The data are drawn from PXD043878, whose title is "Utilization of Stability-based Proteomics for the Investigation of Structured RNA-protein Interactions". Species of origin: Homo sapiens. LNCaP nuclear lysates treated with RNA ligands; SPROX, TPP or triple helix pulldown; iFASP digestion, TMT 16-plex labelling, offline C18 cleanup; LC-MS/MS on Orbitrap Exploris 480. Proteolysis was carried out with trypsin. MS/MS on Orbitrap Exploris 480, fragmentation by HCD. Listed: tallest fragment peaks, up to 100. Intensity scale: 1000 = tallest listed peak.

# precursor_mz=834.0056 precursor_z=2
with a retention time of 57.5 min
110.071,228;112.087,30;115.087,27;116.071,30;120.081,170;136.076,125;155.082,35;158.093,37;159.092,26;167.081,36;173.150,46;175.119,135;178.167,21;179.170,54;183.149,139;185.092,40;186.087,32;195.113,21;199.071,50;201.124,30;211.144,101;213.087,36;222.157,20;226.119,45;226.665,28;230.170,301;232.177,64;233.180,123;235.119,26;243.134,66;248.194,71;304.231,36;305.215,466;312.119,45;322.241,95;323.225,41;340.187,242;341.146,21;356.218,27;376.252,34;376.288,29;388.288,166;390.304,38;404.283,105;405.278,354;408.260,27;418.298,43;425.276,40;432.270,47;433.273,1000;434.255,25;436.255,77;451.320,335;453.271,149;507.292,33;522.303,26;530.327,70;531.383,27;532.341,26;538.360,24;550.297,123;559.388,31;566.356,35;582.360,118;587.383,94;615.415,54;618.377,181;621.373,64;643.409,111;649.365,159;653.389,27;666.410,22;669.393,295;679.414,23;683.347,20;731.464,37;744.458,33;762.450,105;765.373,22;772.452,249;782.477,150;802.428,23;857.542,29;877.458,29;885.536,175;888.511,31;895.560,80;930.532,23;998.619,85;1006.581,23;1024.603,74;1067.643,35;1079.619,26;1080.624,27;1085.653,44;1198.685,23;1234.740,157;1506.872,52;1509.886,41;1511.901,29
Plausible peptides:
  [+304.2071]-QPIELLSMK[+304.2071] (prob. 0.99)
Calculated mass: 1665.9985 Da
Mass error: -1.1 ppm
Explained intensity: 50%
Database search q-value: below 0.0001
From protein: Pre-mRNA-splicing factor SPF27 (BCAS2, O75934)
Organism: Homo sapiens
Neutral mass: 1665.997 Da
Peak labels:
305.215 → intact tag
340.187 → internal-PIE
356.218 → internal-IEL
405.278 → a(1)
433.273 → b(1)
451.320 → y(1)
453.271 → internal-PIEL
530.327 → b(2)
566.356 → internal-PIELL
582.360 → y(2)
615.415 → a(3)
643.409 → b(3)
653.389 → internal-PIELLS
669.393 → y(3)
744.458 → a(4)
772.452 → b(4)
782.477 → y(4)
857.542 → a(5)
885.536 → b(5)
895.560 → y(5)
998.619 → b(6)
1024.603 → y(6)
1067.643 → b(7)-H2O
1085.653 → b(7)
1198.685 → b(8)-H2O
1234.740 → y(8)